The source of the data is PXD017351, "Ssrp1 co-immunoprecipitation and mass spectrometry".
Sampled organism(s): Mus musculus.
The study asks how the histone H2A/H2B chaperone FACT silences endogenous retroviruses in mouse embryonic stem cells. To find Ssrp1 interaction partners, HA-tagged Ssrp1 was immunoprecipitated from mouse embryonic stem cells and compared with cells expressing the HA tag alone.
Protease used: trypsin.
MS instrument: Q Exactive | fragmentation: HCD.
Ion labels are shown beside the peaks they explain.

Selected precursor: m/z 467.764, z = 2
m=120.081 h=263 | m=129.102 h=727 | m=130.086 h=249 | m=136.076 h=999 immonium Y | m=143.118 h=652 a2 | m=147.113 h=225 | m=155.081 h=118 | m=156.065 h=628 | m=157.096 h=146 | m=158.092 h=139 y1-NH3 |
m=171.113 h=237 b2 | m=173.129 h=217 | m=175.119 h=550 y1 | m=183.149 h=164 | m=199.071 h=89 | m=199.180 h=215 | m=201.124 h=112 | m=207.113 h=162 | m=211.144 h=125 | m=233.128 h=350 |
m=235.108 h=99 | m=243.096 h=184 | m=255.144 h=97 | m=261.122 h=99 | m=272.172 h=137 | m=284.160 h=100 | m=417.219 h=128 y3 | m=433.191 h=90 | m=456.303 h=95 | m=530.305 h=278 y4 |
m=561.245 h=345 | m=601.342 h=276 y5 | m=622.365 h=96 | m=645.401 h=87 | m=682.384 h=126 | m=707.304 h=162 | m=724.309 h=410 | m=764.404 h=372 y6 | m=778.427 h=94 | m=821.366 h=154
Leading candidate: AVYALNQR, 0.90
Modified residues: none; Monoisotopic mass: 933.5032 Da; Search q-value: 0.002; Order taken from the database: A1-V2, N6-Q7